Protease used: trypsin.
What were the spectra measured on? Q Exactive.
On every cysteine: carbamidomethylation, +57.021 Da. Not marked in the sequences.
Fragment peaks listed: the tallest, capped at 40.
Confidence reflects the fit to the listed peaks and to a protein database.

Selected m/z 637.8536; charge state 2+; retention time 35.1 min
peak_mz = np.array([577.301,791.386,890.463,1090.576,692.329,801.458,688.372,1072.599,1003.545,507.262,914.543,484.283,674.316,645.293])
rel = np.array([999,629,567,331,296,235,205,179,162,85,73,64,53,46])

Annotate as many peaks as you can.
y5	577.301
y6	692.329
y7	791.386
y8	890.463
y9	1003.545
y10	1090.576
y6-H2O	674.316

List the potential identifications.
LASLVVDPDFAK
P(correct): 0.99

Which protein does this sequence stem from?
6-phosphogluconate dehydrogenase, decarboxylating 3, chloroplastic (PGD3, Q9FFR3), residues 397 to 408 (shared; other genes: 2).

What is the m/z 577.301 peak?
m/z 577.301 represents y5, namely the last 5 residues (PDFAK), charge 1+.

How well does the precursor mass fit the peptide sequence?
Theoretical m/z = 637.8532, thus error = +0.7 ppm.

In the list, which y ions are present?
y5, y6, y7, y8, y9 and y10.